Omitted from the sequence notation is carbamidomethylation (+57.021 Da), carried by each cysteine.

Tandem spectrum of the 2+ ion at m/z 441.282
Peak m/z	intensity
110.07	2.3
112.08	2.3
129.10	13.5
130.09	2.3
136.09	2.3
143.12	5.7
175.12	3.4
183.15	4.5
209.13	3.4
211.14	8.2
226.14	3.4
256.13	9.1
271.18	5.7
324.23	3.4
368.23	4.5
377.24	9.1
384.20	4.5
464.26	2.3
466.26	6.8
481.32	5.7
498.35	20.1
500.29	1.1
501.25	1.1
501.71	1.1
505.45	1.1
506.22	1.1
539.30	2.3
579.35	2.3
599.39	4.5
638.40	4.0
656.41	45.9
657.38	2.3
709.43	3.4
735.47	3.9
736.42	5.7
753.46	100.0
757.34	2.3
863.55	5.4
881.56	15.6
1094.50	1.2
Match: KPGTPLLR, 99%
Formula: C40H72N12O10
Theoretical neutral mass: 880.5494 Da
Explained intensity: 72%
Protein match: Carboxylesterase type B domain-containing protein (G1SIU8)
Location: 319-326
Organism: Oryctolagus cuniculus
Marked peaks: {"175.12": "y(1)", "209.13": "b(2)-NH3", "271.18": "y(2)-NH3", "368.23": "y(7)-H2O++", "377.24": "y(7)++", "466.26": "int. PGTPL", "481.32": "y(4)-NH3", "498.35": "y(4)", "579.35": "int. PGTPLL", "599.39": "y(5)", "638.40": "y(6)-H2O", "656.41": "y(6)", "736.42": "y(7)-NH3", "753.46": "y(7)", "881.56": "p"}

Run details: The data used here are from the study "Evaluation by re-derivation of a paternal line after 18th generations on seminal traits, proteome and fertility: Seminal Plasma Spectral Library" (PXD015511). Taxon: Oryctolagus cuniculus. Recorded for this sample: strain: paternal line R; material: seminal plasma; extract: 1D SDS-PAGE gel slices, in-gel trypsin digest. The peptides result from digestion with trypsin. Instrument | TripleTOF 5600.